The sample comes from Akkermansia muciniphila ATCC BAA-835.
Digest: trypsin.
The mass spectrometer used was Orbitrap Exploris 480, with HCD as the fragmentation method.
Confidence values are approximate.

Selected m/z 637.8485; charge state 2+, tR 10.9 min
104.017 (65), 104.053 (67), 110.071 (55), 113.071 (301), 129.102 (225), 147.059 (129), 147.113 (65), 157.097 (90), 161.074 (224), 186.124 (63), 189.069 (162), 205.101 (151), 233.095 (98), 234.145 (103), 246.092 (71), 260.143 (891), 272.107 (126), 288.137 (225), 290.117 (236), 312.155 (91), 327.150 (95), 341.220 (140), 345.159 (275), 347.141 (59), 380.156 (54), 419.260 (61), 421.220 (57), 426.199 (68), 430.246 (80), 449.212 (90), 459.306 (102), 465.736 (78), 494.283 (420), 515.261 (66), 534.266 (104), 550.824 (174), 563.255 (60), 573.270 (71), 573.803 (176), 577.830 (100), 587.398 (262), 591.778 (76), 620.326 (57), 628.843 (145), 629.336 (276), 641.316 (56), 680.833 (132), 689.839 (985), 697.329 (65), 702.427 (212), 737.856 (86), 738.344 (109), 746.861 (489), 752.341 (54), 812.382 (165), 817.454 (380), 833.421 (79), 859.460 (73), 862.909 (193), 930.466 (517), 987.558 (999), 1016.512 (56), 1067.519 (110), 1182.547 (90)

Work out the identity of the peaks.
147.113 y1; 459.306 y4; 587.398 y5; 702.427 y6; 817.454 y7; 987.558 y9; 494.283 y9++; 550.824 y10++; 288.137 b2; 345.159 b3; 573.270 b5; 515.261 b9++; 129.102 y1-H2O; 327.150 b3-H2O; 147.059 a1; 260.143 a2; 628.843 p-H2O++; 629.336 p-NH3++; 186.124 int(KG)

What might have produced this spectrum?
#1 C[Propionamide]IGIDDKGRVK | probable, 90%

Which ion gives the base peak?
m/z 987.558, ion y9, the last 9 residues (GIDDKGRVK), charge 1+.

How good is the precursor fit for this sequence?
The error is +0.9 ppm relative to the theoretical m/z of 637.8479.

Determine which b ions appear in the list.
b2, b3, b5 and b9.